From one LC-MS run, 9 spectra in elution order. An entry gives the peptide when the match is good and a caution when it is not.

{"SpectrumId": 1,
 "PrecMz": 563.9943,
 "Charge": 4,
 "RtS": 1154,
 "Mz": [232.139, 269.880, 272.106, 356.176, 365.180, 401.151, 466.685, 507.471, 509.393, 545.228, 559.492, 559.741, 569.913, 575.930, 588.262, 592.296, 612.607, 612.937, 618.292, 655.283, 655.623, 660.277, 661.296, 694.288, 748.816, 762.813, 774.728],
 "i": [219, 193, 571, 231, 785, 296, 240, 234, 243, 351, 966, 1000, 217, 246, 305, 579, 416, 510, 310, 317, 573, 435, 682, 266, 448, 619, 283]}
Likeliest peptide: C(pyrocam)KEQC(cam)SRPPTC(cam)HHTSQEK (low)
Precursor neutral mass: 2251.948 Da
Ions assigned: prec-NH3^4 = 559.74, prec-H2O^4 = 559.49, y6^2 = 365.18, y11^2 = 661.30, b12^2 = 762.81, y5 = 592.30, b2 = 272.11, b3 = 401.15, b11^2 = 694.29, b7^2 = 466.69, y6-H2O^2 = 356.18

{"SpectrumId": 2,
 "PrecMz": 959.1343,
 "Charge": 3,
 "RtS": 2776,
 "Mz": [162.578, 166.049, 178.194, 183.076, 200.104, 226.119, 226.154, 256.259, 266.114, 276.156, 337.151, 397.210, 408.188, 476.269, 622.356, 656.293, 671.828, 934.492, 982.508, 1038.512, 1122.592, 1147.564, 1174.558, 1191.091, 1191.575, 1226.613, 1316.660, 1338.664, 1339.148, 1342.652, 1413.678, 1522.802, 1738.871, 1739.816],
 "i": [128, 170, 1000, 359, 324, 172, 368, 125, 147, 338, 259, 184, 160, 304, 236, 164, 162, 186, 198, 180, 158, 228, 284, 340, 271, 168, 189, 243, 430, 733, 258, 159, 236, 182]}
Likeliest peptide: AQGPAASAEEPKPVEAPAAN(-nh3)SDQTVTVKE (very low) / AQGPAASAEEPKPVEAPAANSDQ(-nh3)TVTVKE (very low)
Same sequence; the site is what is uncertain.
Precursor neutral mass: 2874.381 Da
Ions assigned for the first candidate: y13 = 1342.65, int. PK = 226.15, b2-NH3 = 183.08, y2 = 276.16, b2 = 200.10, y4 = 476.27, y11 = 1174.56, b25-H2O^2 = 1191.58, b4-NH3 = 337.15, y14 = 1413.68, y27^2 = 1338.66, int. PKPVEA = 622.36, y17 = 1738.87, y19^2 = 982.51, b14-NH3 = 1316.66, int. PVEA = 397.21, y20-NH3^2 = 1038.51, int. GPA = 226.12, y13^2 = 671.83, b5-NH3 = 408.19

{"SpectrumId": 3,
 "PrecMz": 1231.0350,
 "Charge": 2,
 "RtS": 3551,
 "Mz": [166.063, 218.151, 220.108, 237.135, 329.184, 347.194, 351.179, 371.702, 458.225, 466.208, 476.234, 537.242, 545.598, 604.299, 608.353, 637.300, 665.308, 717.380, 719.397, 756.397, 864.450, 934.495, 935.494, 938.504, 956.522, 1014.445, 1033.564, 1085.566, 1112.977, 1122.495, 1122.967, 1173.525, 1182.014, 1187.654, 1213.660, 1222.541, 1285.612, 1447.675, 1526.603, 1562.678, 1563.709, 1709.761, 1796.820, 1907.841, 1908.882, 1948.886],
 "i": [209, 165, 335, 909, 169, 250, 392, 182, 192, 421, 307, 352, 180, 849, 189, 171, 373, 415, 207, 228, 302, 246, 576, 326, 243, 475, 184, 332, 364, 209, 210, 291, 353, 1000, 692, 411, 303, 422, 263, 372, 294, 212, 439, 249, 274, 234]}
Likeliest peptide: VHNDAQSFDYD(-h2o)HDAFLGAEEAK (low) / VHNDAQSFDYDHD(-h2o)AFLGAEEAK (low)
Same sequence; the site is what is uncertain.
Precursor neutral mass: 2460.055 Da
Ions assigned for the first candidate: b2 = 237.14, y6 = 604.30, y9 = 935.49, b9 = 1014.45, y13 = 1447.68, b4 = 466.21, y7 = 717.38, prec-NH3^2 = 1222.54, b3 = 351.18, b6 = 665.31, y14 = 1562.68, y20^2 = 1112.98, b5 = 537.24, y4 = 476.23, y8 = 864.45, b13 = 1526.60, y3 = 347.19, y17-NH3 = 1907.84, y15 = 1709.76, y4-H2O = 458.23, y3-H2O = 329.18, y2 = 218.15

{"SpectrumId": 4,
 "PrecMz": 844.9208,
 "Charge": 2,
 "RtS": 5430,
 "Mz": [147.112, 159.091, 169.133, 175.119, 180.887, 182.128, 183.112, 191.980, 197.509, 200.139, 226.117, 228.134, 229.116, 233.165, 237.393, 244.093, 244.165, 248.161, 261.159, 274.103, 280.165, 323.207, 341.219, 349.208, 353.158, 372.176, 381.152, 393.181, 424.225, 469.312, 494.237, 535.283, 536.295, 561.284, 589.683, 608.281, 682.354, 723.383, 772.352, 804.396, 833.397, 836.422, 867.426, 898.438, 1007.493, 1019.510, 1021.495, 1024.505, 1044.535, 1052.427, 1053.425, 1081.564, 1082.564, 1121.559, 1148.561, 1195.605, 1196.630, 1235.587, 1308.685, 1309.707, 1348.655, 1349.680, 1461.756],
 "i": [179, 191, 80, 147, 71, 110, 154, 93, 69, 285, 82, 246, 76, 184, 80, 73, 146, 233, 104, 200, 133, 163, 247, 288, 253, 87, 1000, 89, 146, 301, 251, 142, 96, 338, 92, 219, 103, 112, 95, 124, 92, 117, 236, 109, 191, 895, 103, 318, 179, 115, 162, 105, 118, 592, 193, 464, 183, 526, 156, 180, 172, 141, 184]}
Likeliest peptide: (fo)-SQHINTLGQFWTTK (low) / S(fo)QHINTLGQFWTTK (low)
Same sequence; the site is what is uncertain.
Precursor neutral mass: 1687.827 Da
Ions assigned for the first candidate: b3 = 381.15, y10 = 1195.61, y3 = 349.21, a3 = 353.16, b4 = 494.24, y7 = 867.43, y2 = 248.16, b5 = 608.28, imm W = 159.09, b9 = 1007.49, y1 = 147.11, y11 = 1308.69, y4 = 535.28, b7-H2O = 804.40, y9 iso1 = 1082.56, prec-NH3^2 = 836.42, y12^2 = 723.38, y9 = 1081.56, y5 = 682.35, b2 = 244.09

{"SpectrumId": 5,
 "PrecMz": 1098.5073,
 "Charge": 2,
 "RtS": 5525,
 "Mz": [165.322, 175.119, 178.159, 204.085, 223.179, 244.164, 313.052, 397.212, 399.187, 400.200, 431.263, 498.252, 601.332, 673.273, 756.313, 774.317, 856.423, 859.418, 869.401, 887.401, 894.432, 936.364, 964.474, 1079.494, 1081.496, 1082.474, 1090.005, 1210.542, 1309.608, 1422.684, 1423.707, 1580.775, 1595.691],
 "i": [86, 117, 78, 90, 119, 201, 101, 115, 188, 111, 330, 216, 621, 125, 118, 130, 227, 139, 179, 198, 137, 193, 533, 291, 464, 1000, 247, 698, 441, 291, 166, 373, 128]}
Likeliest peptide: FFD(-h2o)HSGTLVMDAYEPEISR (medium) / FFDHS(-h2o)GTLVMDAYEPEISR (very low)
Same sequence; the site is what is uncertain.
Precursor neutral mass: 2195.000 Da
Ions assigned for the first candidate: y10 = 1210.54, y5 = 601.33, y8 = 964.47, y11 = 1309.61, y14 = 1580.78, y12 = 1422.68, y9 = 1079.49, prec-NH3^2 = 1090.01, b8 = 887.40, b8-H2O = 869.40, y16-NH3^2 = 894.43, b7 = 774.32, b14 = 1595.69, b6 = 673.27, b7-H2O = 756.31, y1 = 175.12

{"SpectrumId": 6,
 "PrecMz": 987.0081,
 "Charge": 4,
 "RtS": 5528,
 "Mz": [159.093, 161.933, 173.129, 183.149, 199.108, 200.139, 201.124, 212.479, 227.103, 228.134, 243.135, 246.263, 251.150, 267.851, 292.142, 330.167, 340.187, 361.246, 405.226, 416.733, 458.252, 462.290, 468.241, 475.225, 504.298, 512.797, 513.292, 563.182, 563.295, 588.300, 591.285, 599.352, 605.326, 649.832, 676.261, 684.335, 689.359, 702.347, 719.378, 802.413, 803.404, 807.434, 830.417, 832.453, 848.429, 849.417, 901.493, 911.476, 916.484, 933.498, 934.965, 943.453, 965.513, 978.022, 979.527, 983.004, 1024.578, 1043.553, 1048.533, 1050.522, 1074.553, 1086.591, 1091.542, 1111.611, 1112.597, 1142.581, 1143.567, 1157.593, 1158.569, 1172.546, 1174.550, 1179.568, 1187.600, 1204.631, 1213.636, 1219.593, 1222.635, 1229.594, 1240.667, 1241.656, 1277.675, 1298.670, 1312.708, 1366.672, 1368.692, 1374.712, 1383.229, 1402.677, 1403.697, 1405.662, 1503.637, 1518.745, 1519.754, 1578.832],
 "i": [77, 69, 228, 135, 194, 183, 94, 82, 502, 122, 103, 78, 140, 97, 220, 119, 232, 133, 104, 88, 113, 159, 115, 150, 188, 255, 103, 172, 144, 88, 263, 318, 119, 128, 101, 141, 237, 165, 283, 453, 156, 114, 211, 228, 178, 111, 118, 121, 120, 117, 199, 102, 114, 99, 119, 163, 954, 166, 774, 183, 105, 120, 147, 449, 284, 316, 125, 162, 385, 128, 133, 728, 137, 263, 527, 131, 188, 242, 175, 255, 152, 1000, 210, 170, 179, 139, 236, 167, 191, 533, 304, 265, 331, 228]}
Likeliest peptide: KTVEFNLTDMPEIPENHLKEPLEQSPTNIHTTLK picked at isotope +1 (high)
Molecular formula: C174H279N45O57S | Explained intensity: 45% | Cleavages seen: 17 of 33 | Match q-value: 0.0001 | Precursor neutral mass: 3944.003 Da (M+1 peak)
Ions assigned: y9 = 1024.58, b9 = 1048.53, b10 = 1179.57, b12 = 1405.66, y21^2 = 1213.64, y10 = 1111.61, b13 iso1 = 1519.75, y5 = 599.35, b6 = 719.38, b13 = 1518.75, int. PENHL = 591.29, y21-H2O^2 = 1204.63, y9^2 = 512.80, y24^2 = 1383.23, int. PEI = 340.19, y14 = 1578.83, b7 = 832.45, y11-NH3 = 1222.64, y12 = 1368.69, y18^2 = 1043.55, b6-NH3 = 702.35, y4 = 462.29, int. PTNIH = 563.30, y24-NH3^2 = 1374.71, y3 = 361.25, b8-NH3 = 916.48, b5 = 605.33, int. TVE = 330.17, b8 = 933.50, int. PLEQ = 468.24, b4 = 458.25, y7-NH3^2 = 405.23, b7^2 = 416.73, b5-NH3 = 588.30

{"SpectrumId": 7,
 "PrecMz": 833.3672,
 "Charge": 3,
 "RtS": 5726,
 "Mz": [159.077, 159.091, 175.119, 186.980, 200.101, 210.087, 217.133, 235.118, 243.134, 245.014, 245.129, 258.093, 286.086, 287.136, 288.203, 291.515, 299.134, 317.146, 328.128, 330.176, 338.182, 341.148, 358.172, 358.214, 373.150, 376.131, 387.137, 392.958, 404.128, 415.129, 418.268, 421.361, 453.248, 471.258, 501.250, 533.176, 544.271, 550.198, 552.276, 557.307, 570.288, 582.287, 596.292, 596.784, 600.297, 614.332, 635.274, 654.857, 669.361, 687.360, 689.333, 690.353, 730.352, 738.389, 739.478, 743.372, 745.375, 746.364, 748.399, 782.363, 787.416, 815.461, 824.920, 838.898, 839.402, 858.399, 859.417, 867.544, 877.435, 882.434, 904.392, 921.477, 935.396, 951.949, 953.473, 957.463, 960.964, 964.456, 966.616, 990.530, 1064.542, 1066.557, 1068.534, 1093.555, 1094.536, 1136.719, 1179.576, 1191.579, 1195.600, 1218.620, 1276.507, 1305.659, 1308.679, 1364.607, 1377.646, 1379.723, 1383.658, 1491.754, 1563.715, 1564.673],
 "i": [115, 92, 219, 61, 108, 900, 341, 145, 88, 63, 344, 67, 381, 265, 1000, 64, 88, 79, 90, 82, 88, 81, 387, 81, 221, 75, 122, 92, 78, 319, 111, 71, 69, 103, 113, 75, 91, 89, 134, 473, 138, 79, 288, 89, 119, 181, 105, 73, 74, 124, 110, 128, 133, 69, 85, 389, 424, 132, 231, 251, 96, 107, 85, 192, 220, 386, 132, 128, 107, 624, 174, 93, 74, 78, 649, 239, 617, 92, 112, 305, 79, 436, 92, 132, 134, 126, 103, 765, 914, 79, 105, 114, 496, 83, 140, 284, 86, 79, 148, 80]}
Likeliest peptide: D(-h2o)GMEYPFIGEGEPHVDGEPGDLR (fairly high)
Molecular formula: C109H156N28O38S | Explained intensity: 34% | Cleavages seen: 14 of 22 | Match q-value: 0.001 | Precursor neutral mass: 2497.080 Da
Ions assigned: y2 = 288.20, y11 = 1191.58, y18^2 = 960.96, y5 = 557.31, y7 = 743.37, y8 = 858.40, b3 = 286.09, b4 = 415.13, y11^2 = 596.29, y15^2 = 782.36, y9 = 957.46, y16^2 iso1 = 839.40, y1 = 175.12, y16^2 = 838.90, y15 = 1563.72, y13 = 1377.65, y10 = 1094.54, a4 = 387.14, y13^2 = 689.33, int. PFI = 358.21, int. GEPG = 341.15, y18-H2O^2 = 951.95, b8 = 935.40, a3 = 258.09

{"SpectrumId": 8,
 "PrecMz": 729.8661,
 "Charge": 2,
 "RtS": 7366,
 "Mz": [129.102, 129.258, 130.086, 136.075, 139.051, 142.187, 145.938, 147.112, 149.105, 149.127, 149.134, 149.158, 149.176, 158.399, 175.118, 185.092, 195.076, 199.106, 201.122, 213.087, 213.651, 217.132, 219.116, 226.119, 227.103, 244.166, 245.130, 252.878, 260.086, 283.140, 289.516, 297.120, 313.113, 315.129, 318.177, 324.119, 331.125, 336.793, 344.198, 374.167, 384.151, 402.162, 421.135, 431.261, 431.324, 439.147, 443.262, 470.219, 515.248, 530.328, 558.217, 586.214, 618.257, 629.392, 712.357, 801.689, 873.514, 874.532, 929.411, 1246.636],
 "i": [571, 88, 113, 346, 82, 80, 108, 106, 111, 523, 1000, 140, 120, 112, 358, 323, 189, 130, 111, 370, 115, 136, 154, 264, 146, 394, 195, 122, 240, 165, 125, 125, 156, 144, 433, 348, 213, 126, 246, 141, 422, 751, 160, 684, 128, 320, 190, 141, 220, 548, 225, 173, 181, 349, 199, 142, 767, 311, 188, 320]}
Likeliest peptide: DPEN(-nh3)FPFVVLGNK (medium)
Precursor neutral mass: 1457.718 Da
Ions assigned: y8 = 873.51, y4 = 431.26, y1-H2O = 129.10, y5 = 530.33, y3 = 318.18, b2 = 213.09, y6 = 629.39, b3-H2O = 324.12, a2 = 185.09, y11 = 1246.64, b4 = 439.15, int. PFV = 344.20, a5 = 558.22, int. PFVV = 443.26, b2-H2O = 195.08, b8 = 929.41, b5 = 586.21, b4-H2O = 421.14, y1-NH3 = 130.09, y1 = 147.11

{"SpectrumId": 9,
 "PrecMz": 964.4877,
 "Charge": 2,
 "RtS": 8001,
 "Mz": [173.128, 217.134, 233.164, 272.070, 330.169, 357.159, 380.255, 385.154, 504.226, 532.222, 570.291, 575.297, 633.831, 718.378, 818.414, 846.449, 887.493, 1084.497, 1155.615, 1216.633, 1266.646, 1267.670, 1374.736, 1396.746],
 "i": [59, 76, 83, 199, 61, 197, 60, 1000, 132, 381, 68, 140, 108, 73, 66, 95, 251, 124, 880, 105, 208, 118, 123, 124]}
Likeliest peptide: C(cam)Q(-nh3)LFIQPAGILEHQYK (low)
Precursor neutral mass: 1926.961 Da
Ions assigned: b3 = 385.15, y10 = 1155.62, b4 = 532.22, y11-NH3 = 1266.65, b2 = 272.07, a3 = 357.16, y4 = 575.30, a4 = 504.23, y12 = 1396.75, y11-NH3^2 = 633.83

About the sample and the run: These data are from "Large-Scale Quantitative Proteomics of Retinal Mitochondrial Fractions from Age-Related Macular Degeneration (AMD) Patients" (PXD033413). The sample derives from Homo sapiens. Recorded for this sample: material: retinal pigment epithelium, organelle-enriched fraction; clinical group: no AMD (Minnesota Grading System stage 1). Proteolysis: trypsin. Measurements were performed with Orbitrap Fusion Lumos as the instrument.